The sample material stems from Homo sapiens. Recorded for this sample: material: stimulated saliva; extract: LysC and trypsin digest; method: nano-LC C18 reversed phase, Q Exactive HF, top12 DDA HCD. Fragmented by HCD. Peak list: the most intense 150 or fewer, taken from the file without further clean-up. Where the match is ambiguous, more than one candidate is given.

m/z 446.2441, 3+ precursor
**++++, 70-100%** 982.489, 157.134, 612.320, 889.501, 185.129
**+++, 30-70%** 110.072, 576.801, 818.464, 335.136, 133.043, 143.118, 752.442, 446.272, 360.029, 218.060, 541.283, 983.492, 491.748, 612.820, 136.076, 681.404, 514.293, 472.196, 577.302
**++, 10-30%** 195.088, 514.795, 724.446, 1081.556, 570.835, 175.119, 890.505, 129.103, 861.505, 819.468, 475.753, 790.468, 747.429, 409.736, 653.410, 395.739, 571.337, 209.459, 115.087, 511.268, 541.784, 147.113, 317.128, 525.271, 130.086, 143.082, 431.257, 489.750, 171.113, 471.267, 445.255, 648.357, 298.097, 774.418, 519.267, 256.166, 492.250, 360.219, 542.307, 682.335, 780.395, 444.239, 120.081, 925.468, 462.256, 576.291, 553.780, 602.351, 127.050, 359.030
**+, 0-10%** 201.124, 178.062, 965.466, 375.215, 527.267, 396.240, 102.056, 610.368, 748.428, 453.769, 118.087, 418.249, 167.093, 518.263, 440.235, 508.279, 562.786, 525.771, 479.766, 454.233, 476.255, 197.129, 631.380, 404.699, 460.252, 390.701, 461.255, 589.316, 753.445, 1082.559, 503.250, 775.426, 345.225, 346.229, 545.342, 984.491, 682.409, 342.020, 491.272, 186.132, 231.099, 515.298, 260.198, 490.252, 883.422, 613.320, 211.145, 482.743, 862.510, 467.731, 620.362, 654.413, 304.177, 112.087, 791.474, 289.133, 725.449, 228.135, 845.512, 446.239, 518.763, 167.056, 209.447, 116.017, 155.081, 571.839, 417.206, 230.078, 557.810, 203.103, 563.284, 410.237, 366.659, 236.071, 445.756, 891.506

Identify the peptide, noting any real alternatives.
IAAVGSRPIHC(cam)GV 0.99

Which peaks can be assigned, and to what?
{"982.49": "y9", "157.13": "a2", "612.32": "y12^2+", "185.13": "b2", "110.07": "H immonium", "576.80": "y11^2+", "335.14": "y3", "133.04": "C(cam) immonium", "752.44": "b8", "541.28": "y10^2+", "983.49": "y9 iso1", "491.75": "y9^2+", "612.82": "y12^2+ iso1", "472.20": "y4", "577.30": "y11^2+ iso1", "724.45": "a8", "1081.56": "y10", "541.78": "y10^2+ iso1", "317.13": "y3-H2O", "256.17": "b3", "492.25": "y9^2+ iso1", "682.34": "y6", "925.47": "y8", "965.47": "y9-NH3", "118.09": "y1", "440.24": "parent-H2O^3+", "454.23": "y8-H2O^2+", "753.45": "b8 iso1", "1082.56": "y10 iso1", "984.49": "y9 iso2", "186.13": "b2 iso1", "613.32": "y12^2+ iso2", "482.74": "y9-H2O^2+", "112.09": "R-NH3 immonium", "725.45": "a8 iso1", "228.14": "internal-AVG"}

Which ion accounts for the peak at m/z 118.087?
The m/z 118.087 peak is y1, meaning the last residue (V), charge 1+.

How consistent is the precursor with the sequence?
Compared with the calculated m/z (446.2433), the error amounts to +1.7 ppm.

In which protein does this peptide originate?
Keratin, type II cuticular Hb4 (KRT84, Q9NSB2), residues 65 to 77.

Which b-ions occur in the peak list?
b2, b3 and b8.